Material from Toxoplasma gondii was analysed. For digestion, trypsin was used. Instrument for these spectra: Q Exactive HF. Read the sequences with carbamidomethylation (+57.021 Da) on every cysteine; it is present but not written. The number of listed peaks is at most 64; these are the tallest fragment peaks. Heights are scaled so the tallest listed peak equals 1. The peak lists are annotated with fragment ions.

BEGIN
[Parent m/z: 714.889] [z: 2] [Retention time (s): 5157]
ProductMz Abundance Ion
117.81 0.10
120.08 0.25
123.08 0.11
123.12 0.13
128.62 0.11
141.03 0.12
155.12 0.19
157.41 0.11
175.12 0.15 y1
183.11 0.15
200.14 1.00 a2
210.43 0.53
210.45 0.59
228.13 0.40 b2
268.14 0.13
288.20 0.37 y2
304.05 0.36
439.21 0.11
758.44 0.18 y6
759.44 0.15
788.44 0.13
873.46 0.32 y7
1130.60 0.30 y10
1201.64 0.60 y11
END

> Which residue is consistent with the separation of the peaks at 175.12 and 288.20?
For a gap of 113.08, the match is leucine or isoleucine (L/I), with residue mass 113.08.

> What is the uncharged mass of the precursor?
Using (m/z − 1.00728) × 2, the mass is 1427.763 Da.

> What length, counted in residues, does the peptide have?
13 residues long.

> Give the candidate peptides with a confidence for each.
NIAGTVDLLEDLR (secure, 99%)

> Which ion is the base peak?
Ion a2 is the peak at m/z 200.14: the first 2 residues (NI), charge 1+, minus CO.